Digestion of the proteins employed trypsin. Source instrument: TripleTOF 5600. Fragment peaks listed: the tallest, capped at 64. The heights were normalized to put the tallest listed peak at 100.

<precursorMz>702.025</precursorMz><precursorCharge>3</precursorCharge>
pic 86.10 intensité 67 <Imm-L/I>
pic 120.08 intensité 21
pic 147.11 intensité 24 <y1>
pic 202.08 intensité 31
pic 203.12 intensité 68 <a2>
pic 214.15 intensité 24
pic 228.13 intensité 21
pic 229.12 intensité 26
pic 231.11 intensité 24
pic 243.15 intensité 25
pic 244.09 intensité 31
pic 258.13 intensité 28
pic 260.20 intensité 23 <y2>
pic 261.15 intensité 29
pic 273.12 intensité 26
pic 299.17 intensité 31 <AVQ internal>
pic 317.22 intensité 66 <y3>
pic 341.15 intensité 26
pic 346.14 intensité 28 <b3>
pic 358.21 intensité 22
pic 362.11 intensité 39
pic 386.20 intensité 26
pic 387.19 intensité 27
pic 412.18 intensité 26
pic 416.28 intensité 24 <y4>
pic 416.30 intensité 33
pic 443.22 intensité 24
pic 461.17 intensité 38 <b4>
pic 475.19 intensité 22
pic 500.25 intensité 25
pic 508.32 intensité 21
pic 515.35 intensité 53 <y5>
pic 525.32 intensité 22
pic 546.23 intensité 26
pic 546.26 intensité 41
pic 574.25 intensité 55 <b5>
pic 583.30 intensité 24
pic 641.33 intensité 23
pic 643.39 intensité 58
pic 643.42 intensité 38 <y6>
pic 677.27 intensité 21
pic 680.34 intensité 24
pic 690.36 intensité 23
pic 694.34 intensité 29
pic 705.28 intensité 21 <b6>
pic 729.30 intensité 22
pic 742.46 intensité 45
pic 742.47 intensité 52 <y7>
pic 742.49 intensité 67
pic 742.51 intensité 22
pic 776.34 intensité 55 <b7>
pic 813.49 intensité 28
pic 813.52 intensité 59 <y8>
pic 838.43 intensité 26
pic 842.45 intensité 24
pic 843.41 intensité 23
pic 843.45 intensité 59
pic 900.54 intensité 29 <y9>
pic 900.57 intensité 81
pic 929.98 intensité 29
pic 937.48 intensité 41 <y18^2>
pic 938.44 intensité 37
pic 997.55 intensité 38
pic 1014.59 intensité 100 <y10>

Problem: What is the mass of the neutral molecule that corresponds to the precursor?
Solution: The value is 2103.053 Da, the product of (m/z − 1.00728) and 3.

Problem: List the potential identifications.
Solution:
1. VMDDIMASNLNSAVQVVGLK - 99%

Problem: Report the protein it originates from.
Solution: Armadillo repeat-containing X-linked protein 2 (ARMCX2, Q7L311), residues 472 to 491.

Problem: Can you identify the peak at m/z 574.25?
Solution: That peak, m/z 574.25, is b5: the first 5 residues (VMDDI), charge 1+.